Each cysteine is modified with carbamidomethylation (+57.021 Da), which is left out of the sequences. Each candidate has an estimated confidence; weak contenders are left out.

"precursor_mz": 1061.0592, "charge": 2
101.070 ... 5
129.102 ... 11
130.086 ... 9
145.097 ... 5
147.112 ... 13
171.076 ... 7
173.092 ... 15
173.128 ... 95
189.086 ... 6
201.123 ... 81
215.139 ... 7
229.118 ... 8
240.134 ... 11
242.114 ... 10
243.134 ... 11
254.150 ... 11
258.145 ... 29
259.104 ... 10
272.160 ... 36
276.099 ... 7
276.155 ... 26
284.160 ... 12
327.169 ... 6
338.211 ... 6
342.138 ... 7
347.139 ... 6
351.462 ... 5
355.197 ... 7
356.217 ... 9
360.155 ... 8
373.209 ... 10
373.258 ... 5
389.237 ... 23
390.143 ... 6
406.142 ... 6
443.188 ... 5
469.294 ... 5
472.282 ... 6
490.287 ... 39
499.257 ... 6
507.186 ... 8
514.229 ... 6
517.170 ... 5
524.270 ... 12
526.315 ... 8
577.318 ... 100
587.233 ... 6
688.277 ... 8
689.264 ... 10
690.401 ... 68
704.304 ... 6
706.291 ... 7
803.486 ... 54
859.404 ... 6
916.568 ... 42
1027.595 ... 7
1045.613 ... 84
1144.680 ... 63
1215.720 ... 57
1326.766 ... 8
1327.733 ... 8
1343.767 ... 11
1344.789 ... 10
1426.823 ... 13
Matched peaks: 147.112 -> y1 | 276.155 -> y2 | 389.237 -> y3 | 490.287 -> y4 | 577.318 -> y5 | 690.401 -> y6 | 803.486 -> y7 | 916.568 -> y8 | 1045.613 -> y9 | 1144.680 -> y10 | 1215.720 -> y11 | 1343.767 -> y12 | 201.123 -> b2 | 272.160 -> b3 | 373.209 -> b4 | 129.102 -> y1-H2O | 130.086 -> y1-NH3 | 258.145 -> y2-H2O | 1027.595 -> y9-H2O | 254.150 -> b3-H2O | 355.197 -> b4-H2O | 173.128 -> a2 | 145.097 -> int AT-CO | 171.076 -> int TS-H2O | 173.092 -> int AT | 189.086 -> int TS | 215.139 -> int TL | 229.118 -> int VE | 243.134 -> int EL | 259.104 -> int SGN | 276.099 -> int M(ox)Q | 347.139 -> int M(ox)QA | 356.217 -> int ELL | 390.143 -> int NM(ox)Q | 101.070 -> imm(Q)
Peptide: TVATSGNM(ox)QAVELLLSTLEK (confidence 99%)
Elemental formula: C90H157N23O33S | Theoretical neutral mass: 2120.1035 Da | Precursor error: +0.2 ppm | Share of listed intensity explained: 82% | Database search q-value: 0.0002 | Observed mass: 2120.104 Da | Residues whose order the peaks leave open: T1-V2, S5-M8

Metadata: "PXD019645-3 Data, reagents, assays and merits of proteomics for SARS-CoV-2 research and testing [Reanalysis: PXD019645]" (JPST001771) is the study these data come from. The study provides deep proteomes of cell line models used in SARS-CoV-2 research (Calu-3, Caco-2, ACE2-transfected A549, Vero E6) and follows proteome changes upon SARS-CoV-2 infection of Vero E6 cells. It also builds spectral libraries for DIA and PRM assays of viral proteins. Sample conditions: material: cells. Proteins were cut into peptides with trypsin. The measurements were made on Orbitrap Fusion Lumos.